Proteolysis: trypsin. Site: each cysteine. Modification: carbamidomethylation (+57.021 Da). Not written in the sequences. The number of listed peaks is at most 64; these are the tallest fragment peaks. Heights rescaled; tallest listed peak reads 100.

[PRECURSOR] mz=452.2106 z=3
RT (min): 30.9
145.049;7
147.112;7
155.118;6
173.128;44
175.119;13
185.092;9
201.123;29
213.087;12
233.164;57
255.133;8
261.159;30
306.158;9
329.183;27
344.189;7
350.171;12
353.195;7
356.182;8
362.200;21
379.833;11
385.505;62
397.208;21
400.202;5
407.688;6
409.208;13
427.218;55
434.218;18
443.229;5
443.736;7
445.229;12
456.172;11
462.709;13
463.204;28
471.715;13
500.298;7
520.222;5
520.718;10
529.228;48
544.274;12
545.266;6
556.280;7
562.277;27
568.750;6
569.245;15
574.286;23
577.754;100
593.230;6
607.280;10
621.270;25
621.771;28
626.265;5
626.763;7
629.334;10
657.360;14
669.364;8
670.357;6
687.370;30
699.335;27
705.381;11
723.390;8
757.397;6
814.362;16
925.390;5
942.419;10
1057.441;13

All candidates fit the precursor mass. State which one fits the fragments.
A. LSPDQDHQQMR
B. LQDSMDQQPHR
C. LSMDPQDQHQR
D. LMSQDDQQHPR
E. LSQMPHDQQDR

A - LSPDQDHQQMR. Ion matches (b and y): 15 for A, 2 for B, 4 for C, 2 for D and 5 for E.

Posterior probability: 0.99
Peak assignments: 577.75 (y(9)++) | 385.51 (y(9)+++) | 529.23 (y(8)++) | 173.13 (a(2)) | 201.12 (b(2)) | 621.77 (y(10)++ M+1) | 463.20 (y(7)-NH3++) | 562.28 (y(4)) | 699.34 (y(5)) | 621.27 (y(10)++) | 434.22 (y(3)) | 814.36 (y(6)) | 569.25 (y(9)-NH3++) | 471.72 (y(7)++) | 462.71 (y(7)-H2O++) | 175.12 (y(1)) | 1057.44 (y(8)) | 213.09 (int(PD)) | 350.17 (y(5)++) | 456.17 (int(PDQD)) | 520.72 (y(8)-NH3++) | 942.42 (y(7)) | 306.16 (y(2)) | 185.09 (int(SP)) | 568.75 (y(9)-H2O++) | 407.69 (y(6)++) | 593.23 (int(PDQDH)) | 520.22 (y(8)-H2O++) | 925.39 (y(7)-NH3)